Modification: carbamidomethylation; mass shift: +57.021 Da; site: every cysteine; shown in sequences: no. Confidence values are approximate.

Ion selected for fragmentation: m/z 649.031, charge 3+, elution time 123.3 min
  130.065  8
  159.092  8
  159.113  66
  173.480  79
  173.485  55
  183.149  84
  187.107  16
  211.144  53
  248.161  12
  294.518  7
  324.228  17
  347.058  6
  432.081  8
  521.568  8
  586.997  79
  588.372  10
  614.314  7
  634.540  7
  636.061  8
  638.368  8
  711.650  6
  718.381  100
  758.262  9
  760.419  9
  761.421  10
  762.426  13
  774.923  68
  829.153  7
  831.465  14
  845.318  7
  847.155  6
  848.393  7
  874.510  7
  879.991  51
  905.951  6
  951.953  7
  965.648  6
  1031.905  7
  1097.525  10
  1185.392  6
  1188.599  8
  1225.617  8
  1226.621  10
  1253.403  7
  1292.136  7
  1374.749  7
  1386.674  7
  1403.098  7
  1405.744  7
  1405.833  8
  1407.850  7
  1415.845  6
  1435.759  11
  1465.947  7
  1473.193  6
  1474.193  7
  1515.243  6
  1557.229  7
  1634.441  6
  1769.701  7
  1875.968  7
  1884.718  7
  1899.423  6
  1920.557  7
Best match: SVPILPISGWLGDNLITK with a sodium ion in place of a proton (+21.982 Da); the site is not settled (low, 40%)
Ions assigned: Imm-W (159.092), a2 (159.113), b2 (187.107), y2 (248.161), int(PIL) (324.228), y16³⁺ (586.997), y5 (588.372), y13²⁺ (718.381), y14²⁺ (774.923), y15²⁺ (831.465), y16²⁺ (879.991), y11 (1225.617), y11+i (1226.621), y13 (1435.759)

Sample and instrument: This sample is of Chlamydomonas reinhardtii origin. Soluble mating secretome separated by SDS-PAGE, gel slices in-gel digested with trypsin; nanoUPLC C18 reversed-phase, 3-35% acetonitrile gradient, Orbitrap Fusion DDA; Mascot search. Recorded for this sample: material: soluble secretome of mating gametes; extract: SDS-PAGE gel slice, tryptic digest. Proteins were digested with trypsin. Which instrument and fragmentation? Orbitrap Fusion and HCD.